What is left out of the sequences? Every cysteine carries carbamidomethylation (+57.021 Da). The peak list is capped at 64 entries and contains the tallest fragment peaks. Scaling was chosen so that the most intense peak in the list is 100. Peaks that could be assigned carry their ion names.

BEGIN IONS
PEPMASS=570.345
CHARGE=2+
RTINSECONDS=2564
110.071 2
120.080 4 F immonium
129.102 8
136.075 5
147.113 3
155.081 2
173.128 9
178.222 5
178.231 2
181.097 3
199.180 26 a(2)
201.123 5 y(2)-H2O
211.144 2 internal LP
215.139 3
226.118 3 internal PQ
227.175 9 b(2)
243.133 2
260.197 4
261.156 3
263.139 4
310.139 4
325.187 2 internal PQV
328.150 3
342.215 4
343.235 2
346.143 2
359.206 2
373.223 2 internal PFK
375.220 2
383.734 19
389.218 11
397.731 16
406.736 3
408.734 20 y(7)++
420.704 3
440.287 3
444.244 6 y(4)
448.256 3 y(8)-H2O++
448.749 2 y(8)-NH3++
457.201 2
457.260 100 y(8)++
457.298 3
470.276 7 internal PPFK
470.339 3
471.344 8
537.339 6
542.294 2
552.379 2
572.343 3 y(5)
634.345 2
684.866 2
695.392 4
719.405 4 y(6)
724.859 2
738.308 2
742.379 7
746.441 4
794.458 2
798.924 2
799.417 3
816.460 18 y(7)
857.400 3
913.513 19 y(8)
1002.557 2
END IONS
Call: LLPPFKPQVT, 0.99
Chemical formula: C56H90N12O13
Backbone bonds with an ion: 5 of 9
Source protein: RAC-beta serine/threonine-protein kinase (AKT2, P31751)
Protein positions: 422-431
Organism: Homo sapiens
Observed mass: 1138.675 Da
Order not fixed by the main ion series: P7-T10

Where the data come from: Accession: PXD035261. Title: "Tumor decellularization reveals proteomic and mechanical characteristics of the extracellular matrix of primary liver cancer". Organism(s): Homo sapiens. Peptides were generated by digestion with trypsin. Instrument: Orbitrap Fusion Lumos, HCD.